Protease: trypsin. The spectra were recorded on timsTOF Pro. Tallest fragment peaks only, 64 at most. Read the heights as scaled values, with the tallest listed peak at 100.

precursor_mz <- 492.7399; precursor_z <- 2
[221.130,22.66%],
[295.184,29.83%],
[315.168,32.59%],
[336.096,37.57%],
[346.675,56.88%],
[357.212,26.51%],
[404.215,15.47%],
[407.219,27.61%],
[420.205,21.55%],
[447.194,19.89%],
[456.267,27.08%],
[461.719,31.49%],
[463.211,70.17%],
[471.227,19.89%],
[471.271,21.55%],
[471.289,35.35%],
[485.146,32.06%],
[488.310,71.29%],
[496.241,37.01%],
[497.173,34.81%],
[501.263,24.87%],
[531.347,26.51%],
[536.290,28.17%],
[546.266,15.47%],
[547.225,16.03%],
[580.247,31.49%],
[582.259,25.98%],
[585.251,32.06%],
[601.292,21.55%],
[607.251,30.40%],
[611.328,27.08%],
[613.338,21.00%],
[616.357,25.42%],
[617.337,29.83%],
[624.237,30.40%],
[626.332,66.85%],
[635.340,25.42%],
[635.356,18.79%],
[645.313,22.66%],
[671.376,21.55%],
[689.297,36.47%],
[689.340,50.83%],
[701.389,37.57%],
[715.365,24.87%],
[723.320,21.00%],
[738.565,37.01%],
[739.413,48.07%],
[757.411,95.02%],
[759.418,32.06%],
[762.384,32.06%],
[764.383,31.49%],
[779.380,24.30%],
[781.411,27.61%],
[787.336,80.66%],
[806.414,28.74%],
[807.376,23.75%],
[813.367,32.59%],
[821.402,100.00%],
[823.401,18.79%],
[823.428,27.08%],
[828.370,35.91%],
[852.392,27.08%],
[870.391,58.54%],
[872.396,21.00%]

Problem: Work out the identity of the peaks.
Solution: 357.212 (y3-H2O+) | 471.289 (y4-NH3+) | 488.310 (y4+) | 497.173 (b4+) | 617.337 (y5-H2O+) | 635.340 (y5+) | 757.411 (y7-CH4SO+) | 764.383 (y6+) | 821.402 (y7+)

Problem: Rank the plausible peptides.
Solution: {"YGEM[+15.9949]LVEK": 0.99}